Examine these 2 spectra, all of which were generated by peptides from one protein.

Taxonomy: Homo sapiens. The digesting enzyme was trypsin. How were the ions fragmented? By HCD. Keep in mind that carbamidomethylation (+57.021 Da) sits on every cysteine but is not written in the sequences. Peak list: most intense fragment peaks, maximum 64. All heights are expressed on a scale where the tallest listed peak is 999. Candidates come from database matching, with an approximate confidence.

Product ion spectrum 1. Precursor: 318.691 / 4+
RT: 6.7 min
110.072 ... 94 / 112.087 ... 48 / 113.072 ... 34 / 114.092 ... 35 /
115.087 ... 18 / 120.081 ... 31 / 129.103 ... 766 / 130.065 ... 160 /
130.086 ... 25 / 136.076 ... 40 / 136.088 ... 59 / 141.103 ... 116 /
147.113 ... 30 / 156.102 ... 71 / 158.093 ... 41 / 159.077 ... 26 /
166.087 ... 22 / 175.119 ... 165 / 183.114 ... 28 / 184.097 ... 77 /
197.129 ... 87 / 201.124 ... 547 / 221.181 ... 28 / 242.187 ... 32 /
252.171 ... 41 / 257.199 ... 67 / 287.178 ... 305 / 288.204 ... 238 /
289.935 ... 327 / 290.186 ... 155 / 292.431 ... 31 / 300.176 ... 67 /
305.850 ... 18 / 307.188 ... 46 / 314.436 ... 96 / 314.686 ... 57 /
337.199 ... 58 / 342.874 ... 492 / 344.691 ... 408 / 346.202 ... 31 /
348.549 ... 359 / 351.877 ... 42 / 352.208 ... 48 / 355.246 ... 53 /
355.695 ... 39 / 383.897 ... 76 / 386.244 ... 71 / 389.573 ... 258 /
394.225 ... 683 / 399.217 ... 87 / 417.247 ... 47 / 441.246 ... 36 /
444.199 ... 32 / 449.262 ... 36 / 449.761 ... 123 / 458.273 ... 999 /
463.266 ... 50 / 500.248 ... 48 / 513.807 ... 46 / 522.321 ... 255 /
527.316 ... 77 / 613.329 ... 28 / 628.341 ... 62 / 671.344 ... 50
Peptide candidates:
1. DIKKVDRELR (0.99)
Fragment assignments:
y7 2+: 458.273
y6 2+: 394.225
a2: 201.124
y5 2+: 344.691
y8 3+: 348.549
y9 4+: 289.935
y4 2+: 287.178
y8 2+: 522.321
y2: 288.204
y1: 175.119
y9 4+ M+1: 290.186
y7-NH3 2+: 449.761
precursor-NH3 4+: 314.436
y9 3+: 386.244
internal-KK: 257.199
precursor-NH3 4+ M+1: 314.686
y5-NH3: 671.344
imm R-NH3: 112.087
internal-VDRE: 500.248
y3: 417.247
y8-NH3 2+: 513.807
y1-NH3: 158.093
internal-IK: 242.187
y7 3+: 305.850

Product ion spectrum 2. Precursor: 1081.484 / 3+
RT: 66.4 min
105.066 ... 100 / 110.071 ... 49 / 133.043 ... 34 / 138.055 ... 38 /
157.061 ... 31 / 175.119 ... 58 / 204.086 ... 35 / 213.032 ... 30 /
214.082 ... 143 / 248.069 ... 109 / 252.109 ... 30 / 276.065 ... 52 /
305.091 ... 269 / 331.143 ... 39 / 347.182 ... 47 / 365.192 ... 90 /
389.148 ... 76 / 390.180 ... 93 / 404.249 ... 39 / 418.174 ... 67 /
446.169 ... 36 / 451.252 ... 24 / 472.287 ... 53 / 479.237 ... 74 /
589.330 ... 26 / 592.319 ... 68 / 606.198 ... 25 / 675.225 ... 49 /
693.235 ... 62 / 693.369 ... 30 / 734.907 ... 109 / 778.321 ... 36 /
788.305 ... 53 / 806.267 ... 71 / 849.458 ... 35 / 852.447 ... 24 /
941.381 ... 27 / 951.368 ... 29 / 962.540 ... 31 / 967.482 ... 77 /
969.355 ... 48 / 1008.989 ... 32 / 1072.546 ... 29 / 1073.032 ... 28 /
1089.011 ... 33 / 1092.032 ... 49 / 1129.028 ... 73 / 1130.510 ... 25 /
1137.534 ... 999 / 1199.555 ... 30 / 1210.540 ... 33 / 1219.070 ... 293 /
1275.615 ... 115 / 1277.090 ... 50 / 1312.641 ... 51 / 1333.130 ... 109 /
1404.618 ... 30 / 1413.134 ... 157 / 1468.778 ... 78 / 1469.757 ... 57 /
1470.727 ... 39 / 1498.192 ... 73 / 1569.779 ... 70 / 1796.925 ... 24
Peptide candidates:
1. SCGLCDLYPCCLCDYKLYCLRPSLR (0.99)
Fragment assignments:
y17 2+: 1137.534
y18 2+: 1219.070
b3: 305.091
y21 2+: 1413.134
y19 2+: 1275.615
b2: 248.069
y11 2+: 734.907
y20 2+: 1333.130
a4: 390.180
internal-LCD: 389.148
y23 2+: 1498.192
y17-NH3 2+: 1129.028
internal-PCCLCD: 806.267
b4: 418.174
b6: 693.235
y1: 175.119
b7-H2O: 788.305
y4: 472.287
internal-CD: 276.065
b6-H2O: 675.225
internal-CGL: 331.143
internal-GLCD: 446.169
imm C(cam): 133.043
y18-NH3 2+: 1210.540
y16 2+: 1089.011
y15 2+: 1008.989
y21-NH3 2+: 1404.618
b8-H2O: 951.368
y9 2+: 589.330
y7 2+: 451.252

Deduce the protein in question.
Outer dense fiber protein 1 (ODF1, Q14990).

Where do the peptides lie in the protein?
DIKKVDRELR (14-23), SCGLCDLYPCCLCDYKLYCLRPSLR (64-88).

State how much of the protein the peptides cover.
Of the 250 residues in the protein, the peptides cover 35, or 14%.